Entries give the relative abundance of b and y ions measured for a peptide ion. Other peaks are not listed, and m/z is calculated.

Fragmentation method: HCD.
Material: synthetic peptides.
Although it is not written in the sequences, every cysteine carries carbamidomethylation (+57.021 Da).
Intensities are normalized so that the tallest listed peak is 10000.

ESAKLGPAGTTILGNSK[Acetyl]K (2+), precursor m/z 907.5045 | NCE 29
147.1128[400] = y(1), 288.1190[400] = b(3), 317.2183[1300] = y(2), 404.2504[1000] = y(3), 416.2140[1600] = b(4), 518.2933[400] = y(4),
529.2980[5000] = b(5), 575.3148[3000] = y(5), 586.3195[3000] = b(6), 688.3988[2700] = y(6), 763.9487[2100] = y(15)(2+), 799.4672[1600] = y(16)(2+),
801.4829[800] = y(7), 842.9832[600] = y(17)(2+), 902.5306[1000] = y(8), 912.4785[300] = b(10), 1003.5782[300] = y(9), 1060.5997[2200] = y(10),
1126.6102[200] = b(12), 1131.6368[300] = y(11), 1228.6896[5200] = y(12), 1239.6943[300] = b(13), 1285.7111[10000] = y(13), 1398.7952[3899] = y(14)

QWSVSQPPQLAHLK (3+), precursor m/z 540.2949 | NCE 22
147.1128[100] = y(1), 260.1969[200] = y(2), 315.1452[700] = b(2), 397.2558[200] = y(3), 403.7478[200] = y(7)(2+), 452.2742[10000] = y(8)(2+),
468.2929[400] = y(4), 501.2456[300] = b(4), 516.3035[200] = y(9)(2+), 559.8195[3401] = y(10)(2+), 581.3770[300] = y(5), 588.2776[200] = b(5),
609.3537[1000] = y(11)(2+), 652.8697[3101] = y(12)(2+), 709.4355[300] = y(6), 716.3362[800] = b(6), 745.9094[300] = y(13)(2+), 806.4883[2000] = y(7),
903.5411[3101] = y(8)

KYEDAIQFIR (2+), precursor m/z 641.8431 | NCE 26
175.1190[1300] = y(1), 288.2030[300] = y(2), 292.1656[1600] = b(2), 421.2082[1000] = b(3), 435.2714[900] = y(3), 536.2351[1899] = b(4),
563.3300[2200] = y(4), 577.7957[400] = y(9)(2+), 607.2722[600] = b(5), 676.4141[2100] = y(5), 720.3563[900] = b(6), 747.4512[3701] = y(6),
848.4149[400] = b(7), 862.4781[3899] = y(7), 991.5208[8799] = y(8), 995.4833[400] = b(8), 1108.5674[600] = b(9), 1154.5841[10000] = y(9)

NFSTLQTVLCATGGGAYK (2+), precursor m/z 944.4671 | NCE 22
262.1186[3999] = b(2), 552.2776[2000] = y(6), 563.2824[2000] = b(5), 691.3409[2000] = b(6), 884.3931[6001] = y(9), 997.4772[10000] = y(10),
1096.5455[6001] = y(11), 1197.5933[3999] = y(12), 1325.6519[6001] = y(13), 1438.7358[2000] = y(14)

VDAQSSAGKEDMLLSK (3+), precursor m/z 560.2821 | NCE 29
147.1128[1600] = y(1), 215.1026[5298] = b(2), 234.1448[2900] = y(2), 286.1397[900] = b(3), 347.2289[1000] = y(3), 460.3130[200] = y(4),
482.2626[100] = y(8)(2+), 510.7733[600] = y(9)(2+), 546.2919[600] = y(10)(2+), 589.8079[1400] = y(11)(2+), 591.3535[700] = y(5), 633.3239[5098] = y(12)(2+),
697.3532[2100] = y(13)(2+), 706.3804[500] = y(6), 732.8718[7798] = y(14)(2+), 790.3853[10000] = y(15)(2+), 835.4230[900] = y(7), 1020.5394[1100] = y(9),
1091.5765[700] = y(10), 1178.6085[500] = y(11), 1265.6406[900] = y(12)

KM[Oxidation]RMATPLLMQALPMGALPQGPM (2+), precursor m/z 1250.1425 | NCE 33
247.1111[1100] = y(2), 304.1326[1600] = y(3), 432.1911[400] = y(4), 529.2439[10000] = y(5), 642.3279[1400] = y(6), 694.8642[600] = b(12)(2+),
735.3640[300] = b(6), 751.4062[600] = b(13)(2+), 893.9636[400] = b(16)(2+), 929.4821[500] = b(17)(2+), 986.0242[500] = b(18)(2+), 998.4798[1899] = y(10),
1058.5850[300] = b(9), 1189.6254[300] = b(10), 1388.7211[300] = b(12), 1501.8052[1200] = b(13), 1971.0410[800] = b(18)

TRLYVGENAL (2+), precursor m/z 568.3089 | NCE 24
132.1019[1700] = y(1), 203.1390[1899] = y(2), 258.1561[500] = b(2), 317.1819[800] = y(3), 371.2401[400] = b(3), 410.2216[800] = b(7)(2+),
446.2245[200] = y(4), 467.2431[5098] = b(8)(2+), 502.7616[10000] = b(9)(2+), 534.3035[2300] = b(4), 602.3144[600] = y(6), 633.3719[5400] = b(5),
690.3933[1100] = b(6), 819.4359[3301] = b(7), 878.4618[100] = y(8), 933.4789[3999] = b(8), 1004.5160[2900] = b(9)

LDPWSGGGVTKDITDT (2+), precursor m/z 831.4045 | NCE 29
120.0655[800] = y(1), 229.1183[1700] = b(2), 235.0925[1899] = y(2), 326.1711[1400] = b(3), 336.1401[1600] = y(3), 449.2242[200] = y(4),
512.2504[700] = b(4), 549.7825[800] = b(11)(2+), 599.2824[1300] = b(5), 607.2960[500] = b(12)(2+), 656.3038[500] = b(6), 663.8381[200] = b(13)(2+),
668.8226[300] = y(13)(2+), 692.3461[1200] = y(6), 713.3253[300] = b(7), 714.3619[500] = b(14)(2+), 717.3490[10000] = y(14)(2+), 770.3468[300] = b(8),
771.8754[300] = b(15)(2+), 774.8625[200] = y(15)(2+), 793.3938[1801] = y(7), 869.4152[600] = b(9), 892.4622[300] = y(8), 949.4836[600] = y(9),
970.4629[200] = b(10), 1006.5051[800] = y(10), 1063.5266[2600] = y(11), 1098.5579[1400] = b(11), 1150.5586[4800] = y(12), 1213.5848[900] = b(12),
1326.6688[1000] = b(13), 1336.6379[900] = y(13), 1427.7166[200] = b(14), 1433.6907[600] = y(14)